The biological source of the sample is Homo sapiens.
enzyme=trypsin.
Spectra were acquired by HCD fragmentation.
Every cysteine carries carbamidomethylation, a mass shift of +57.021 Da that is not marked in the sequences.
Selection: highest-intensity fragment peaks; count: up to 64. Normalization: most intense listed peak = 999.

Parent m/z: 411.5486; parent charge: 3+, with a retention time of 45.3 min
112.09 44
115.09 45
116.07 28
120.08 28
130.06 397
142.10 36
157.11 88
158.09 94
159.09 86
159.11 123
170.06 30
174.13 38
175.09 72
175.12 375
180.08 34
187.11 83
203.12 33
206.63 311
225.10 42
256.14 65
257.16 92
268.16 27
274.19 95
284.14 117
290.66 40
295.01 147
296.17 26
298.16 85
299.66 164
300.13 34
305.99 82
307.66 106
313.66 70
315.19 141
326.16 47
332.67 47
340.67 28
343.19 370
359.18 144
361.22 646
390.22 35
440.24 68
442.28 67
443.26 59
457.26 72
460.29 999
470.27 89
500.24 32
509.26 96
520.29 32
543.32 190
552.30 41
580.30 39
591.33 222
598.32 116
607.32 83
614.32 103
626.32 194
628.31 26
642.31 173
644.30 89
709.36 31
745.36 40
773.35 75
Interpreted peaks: 175.12: y1 | 274.19: y2 | 361.22: y3 | 460.29: y4 | 607.32: y5 | 343.19: b2 | 440.24: b3 | 626.32: b4 | 313.66: b4(2+) | 773.35: b5 | 157.11: y1-H2O | 158.09: y1-NH3 | 257.16: y2-NH3 | 442.28: y4-H2O | 443.26: y4-NH3 | 543.32: y5-CH4SO | 326.16: b2-NH3 | 709.36: b5-CH4SO | 315.19: a2 | 598.32: a4 | 745.36: a5 | 390.22: parent-CH4SO(3+) | 159.11: int VS-CO | 187.11: int VS | 256.14: int WP-CO | 284.14: int WP | 112.09: Imm-R-NH3 | 159.09: Imm-W
Proposed peptide: RWPWM[Oxidation]VSVR (99%)
Formula: C57H85N17O12S; Monoisotopic mass: 1231.6284 Da; Precursor mass error: -3.6 ppm; Bond coverage: 7 of 8; Species: Homo sapiens; Measured neutral mass: 1231.624 Da; Residues the ladder does not order: R1-W2